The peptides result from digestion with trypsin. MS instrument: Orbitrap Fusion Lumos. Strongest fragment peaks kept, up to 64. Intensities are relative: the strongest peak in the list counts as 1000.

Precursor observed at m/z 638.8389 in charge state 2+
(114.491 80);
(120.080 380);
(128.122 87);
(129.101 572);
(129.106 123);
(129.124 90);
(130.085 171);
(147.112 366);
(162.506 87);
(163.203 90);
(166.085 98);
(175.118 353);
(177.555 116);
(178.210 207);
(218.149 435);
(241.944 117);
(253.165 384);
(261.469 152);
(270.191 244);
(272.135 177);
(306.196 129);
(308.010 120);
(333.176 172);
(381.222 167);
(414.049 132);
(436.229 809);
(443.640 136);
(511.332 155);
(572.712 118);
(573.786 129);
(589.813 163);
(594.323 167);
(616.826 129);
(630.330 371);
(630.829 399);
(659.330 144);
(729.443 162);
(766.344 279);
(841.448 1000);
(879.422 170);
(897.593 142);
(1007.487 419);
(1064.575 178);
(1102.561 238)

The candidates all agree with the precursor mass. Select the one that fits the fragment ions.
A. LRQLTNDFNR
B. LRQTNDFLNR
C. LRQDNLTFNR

A

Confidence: secure, 99%
Explained peaks: y1 175.118 | y3 436.229 | y6 766.344 | y7 879.422 | y8 1007.487 | b2 270.191 | b4 511.332 | b7 841.448 | b9 1102.561 | y2-NH3 272.135 | y9-NH3 2+ 573.786 | b2-NH3 253.165 | b3-NH3 381.222 | parent-NH3 2+ 630.330 | Imm-F 120.080 | parent-NH3 2+ M+1 630.829